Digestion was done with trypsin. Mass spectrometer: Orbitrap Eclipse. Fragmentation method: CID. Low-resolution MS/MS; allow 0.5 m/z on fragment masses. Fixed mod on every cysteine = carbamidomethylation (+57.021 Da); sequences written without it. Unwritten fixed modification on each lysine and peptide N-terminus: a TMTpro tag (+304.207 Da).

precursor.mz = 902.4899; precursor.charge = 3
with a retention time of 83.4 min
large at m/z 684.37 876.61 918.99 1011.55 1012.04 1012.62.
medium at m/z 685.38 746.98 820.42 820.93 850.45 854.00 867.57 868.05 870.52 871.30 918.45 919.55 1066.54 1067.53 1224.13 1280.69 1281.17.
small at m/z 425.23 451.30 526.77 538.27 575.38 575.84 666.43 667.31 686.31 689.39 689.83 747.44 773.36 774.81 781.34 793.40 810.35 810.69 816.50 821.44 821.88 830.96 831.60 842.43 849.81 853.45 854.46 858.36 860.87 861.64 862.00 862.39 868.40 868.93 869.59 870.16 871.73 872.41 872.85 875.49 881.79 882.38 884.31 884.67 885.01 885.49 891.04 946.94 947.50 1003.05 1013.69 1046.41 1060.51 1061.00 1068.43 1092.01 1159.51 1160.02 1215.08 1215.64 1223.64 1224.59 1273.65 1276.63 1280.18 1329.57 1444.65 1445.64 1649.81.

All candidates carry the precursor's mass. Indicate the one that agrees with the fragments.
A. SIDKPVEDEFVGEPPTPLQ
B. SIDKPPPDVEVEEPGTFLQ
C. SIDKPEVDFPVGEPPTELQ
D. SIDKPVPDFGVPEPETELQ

SIDKPEVDFPVGEPPTELQ, option C. b and y ions that find a matching peak: 8 for A, 4 for B, 16 for C and 6 for D.

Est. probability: 99%
Interpreted peaks:
1012.04	b13^2+
684.37	y6
918.99	b11^2+
820.93	b9^2+
685.38	y6 M+1
870.52	y8
1224.13	b17^2+
1280.69	b18^2+
1066.54	y10
746.98	b8^2+
575.38	b5^2+
689.39	b7^2+
853.45	y8-NH3